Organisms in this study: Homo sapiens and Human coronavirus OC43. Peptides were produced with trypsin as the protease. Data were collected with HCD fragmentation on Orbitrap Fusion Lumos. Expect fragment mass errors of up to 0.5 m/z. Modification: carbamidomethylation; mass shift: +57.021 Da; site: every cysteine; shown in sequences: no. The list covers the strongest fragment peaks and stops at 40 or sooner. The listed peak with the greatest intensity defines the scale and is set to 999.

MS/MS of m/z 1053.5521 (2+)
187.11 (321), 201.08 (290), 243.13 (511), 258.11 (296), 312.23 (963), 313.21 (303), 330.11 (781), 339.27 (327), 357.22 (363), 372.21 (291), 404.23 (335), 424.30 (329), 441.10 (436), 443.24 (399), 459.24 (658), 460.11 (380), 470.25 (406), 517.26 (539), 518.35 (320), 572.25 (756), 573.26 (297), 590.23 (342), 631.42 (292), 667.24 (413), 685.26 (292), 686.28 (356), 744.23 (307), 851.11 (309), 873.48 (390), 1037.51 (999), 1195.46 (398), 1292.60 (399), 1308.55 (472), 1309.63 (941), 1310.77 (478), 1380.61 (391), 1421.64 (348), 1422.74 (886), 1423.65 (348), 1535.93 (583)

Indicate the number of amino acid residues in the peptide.
18 residues in total.

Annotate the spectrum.
201.08 b2
258.11 y2-18
330.11 b3
404.23 y3
443.24 b4
517.26 y4
572.25 b5
573.26 b5 M+1
667.24 b6-18
685.26 b6
873.48 y7
1308.55 y11
1421.64 y12

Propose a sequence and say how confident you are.
ISELEIINSSFENILQEK - near certain, 99%

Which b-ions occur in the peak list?
b2, b3, b4, b5 and b6.

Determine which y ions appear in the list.
y3, y4, y7, y11 and y12.

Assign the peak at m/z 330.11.
m/z: 330.11 | Ion: b3 | Description: the first 3 residues (ISE), charge 1+